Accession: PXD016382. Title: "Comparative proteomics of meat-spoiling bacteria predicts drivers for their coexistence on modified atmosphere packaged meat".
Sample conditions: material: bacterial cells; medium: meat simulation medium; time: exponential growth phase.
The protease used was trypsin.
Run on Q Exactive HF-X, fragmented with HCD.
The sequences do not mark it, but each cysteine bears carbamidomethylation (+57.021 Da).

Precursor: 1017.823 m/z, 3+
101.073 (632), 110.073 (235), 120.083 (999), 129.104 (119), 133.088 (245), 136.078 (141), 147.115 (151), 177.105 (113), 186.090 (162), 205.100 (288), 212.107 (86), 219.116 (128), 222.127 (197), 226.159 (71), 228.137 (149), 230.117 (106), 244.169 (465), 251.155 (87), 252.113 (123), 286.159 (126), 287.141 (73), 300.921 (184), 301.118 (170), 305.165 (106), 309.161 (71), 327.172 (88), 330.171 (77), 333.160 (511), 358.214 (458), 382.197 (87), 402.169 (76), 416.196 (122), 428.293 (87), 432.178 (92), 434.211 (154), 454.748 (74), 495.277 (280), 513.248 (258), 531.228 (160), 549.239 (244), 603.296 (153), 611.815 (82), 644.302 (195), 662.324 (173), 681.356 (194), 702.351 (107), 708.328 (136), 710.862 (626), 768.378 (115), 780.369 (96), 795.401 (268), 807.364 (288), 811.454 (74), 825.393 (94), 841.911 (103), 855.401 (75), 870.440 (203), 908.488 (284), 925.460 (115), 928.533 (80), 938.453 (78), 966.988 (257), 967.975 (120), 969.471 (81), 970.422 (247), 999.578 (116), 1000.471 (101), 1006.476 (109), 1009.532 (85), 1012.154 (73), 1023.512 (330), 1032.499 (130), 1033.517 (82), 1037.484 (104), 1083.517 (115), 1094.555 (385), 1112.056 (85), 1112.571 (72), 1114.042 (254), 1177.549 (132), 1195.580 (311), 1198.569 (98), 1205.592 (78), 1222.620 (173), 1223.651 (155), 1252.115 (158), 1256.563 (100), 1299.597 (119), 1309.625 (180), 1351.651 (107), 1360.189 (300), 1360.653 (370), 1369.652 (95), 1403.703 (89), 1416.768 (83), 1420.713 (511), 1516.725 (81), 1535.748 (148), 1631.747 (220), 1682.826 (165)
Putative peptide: FGQTDLYYMHLFDPTQADLNWHNPK, 99%
Theoretical neutral mass: 3050.4021 Da | Matched intensity: 71% | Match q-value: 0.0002 | Precursor neutral mass: 3050.447 Da | Stretches of unproven order: F1-G2, P14-T15
Annotation:
m/z 147.12: y1 +K
m/z 244.17: y2 +P
m/z 358.21: y3 +N
m/z 495.28: y4 +H
m/z 681.36: y5 +W
m/z 795.40: y6 +N
m/z 908.49: y7 +L
m/z 454.75: y7²⁺
m/z 1023.51: y8 +D
m/z 1094.56: y9 +A
m/z 1222.62: y10 +Q
m/z 611.82: y10²⁺
m/z 1420.71: y12 +PT
m/z 710.86: y12²⁺
m/z 1535.75: y13 +D
m/z 768.38: y13²⁺
m/z 1682.83: y14 +F
m/z 841.91: y14²⁺
m/z 966.99: y16²⁺ +HL
m/z 1032.50: y17²⁺ +M
m/z 1114.04: y18²⁺ +Y
m/z 1195.58: y19²⁺ +Y
m/z 1252.12: y20²⁺ +L
m/z 1309.63: y21²⁺ +D
m/z 205.10: b2 +FG
m/z 333.16: b3 +Q
m/z 434.21: b4 +T
m/z 549.24: b5 +D
m/z 662.32: b6 +L
m/z 825.39: b7 +Y
m/z 1256.56: b10 +YMH
m/z 1369.65: b11 +L
m/z 1516.73: b12 +F
m/z 1631.75: b13 +D
m/z 129.10: y1-H2O
m/z 226.16: y2-H2O
m/z 1205.59: y10-NH3
m/z 603.30: y10-NH3²⁺
m/z 1403.70: y12-NH3
m/z 702.35: y12-NH3²⁺
m/z 416.20: b4-H2O
m/z 531.23: b5-H2O
m/z 1351.65: b11-H2O
m/z 1177.55: b20-NH3²⁺
m/z 177.11: a2
m/z 305.17: a3
m/z 1012.15: p-NH3³⁺
m/z 186.09: int(GQ)
m/z 212.11: int(NP)
m/z 228.14: int(LN)
m/z 230.12: int(QT)
m/z 251.16: int(HL)
m/z 252.11: int(HN)
m/z 287.14: int(GQT)
m/z 309.16: int(PTQ-H2O)
m/z 327.17: int(PTQ)
m/z 330.17: int(TDL)
m/z 382.20: int(MHL)
m/z 402.17: int(GQTD)
m/z 432.18: int(YMH)
m/z 101.07: Q immonium
m/z 110.07: H immonium
m/z 120.08: F immonium
m/z 136.08: Y immonium